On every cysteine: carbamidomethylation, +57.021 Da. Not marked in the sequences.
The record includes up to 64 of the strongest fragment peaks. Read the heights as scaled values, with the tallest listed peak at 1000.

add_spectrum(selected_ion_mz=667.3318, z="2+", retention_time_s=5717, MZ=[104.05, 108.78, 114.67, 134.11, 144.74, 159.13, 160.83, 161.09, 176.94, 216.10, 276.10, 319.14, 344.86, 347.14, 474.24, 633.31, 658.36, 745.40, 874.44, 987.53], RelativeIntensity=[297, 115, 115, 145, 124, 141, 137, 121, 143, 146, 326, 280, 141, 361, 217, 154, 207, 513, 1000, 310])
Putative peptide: MSGAIESAINQGR
Match probability: 0.99
PTMs: none
Formula: C53H92N18O20S
Error: +2.6 ppm
Intensity explained: 73%
Observed mass: 1332.649 Da
Assignments:
874.44 y_8
745.40 y_7
347.14 b_4
276.10 b_3
987.53 y_9
104.05 immonium M
319.14 a_4
474.24 y_4
658.36 y_6
216.10 internal SGA

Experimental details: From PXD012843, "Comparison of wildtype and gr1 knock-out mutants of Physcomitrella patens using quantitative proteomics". Sampled organism(s): Physcomitrium patens. Sample details: material: protonema; treatment: high light; time: 1 h; mixed genotypes: wild type background (plastid roGFP2 sensor line) and gr1 knockout. Proteins were subjected to digestion with trypsin. Acquired on Q Exactive with HCD.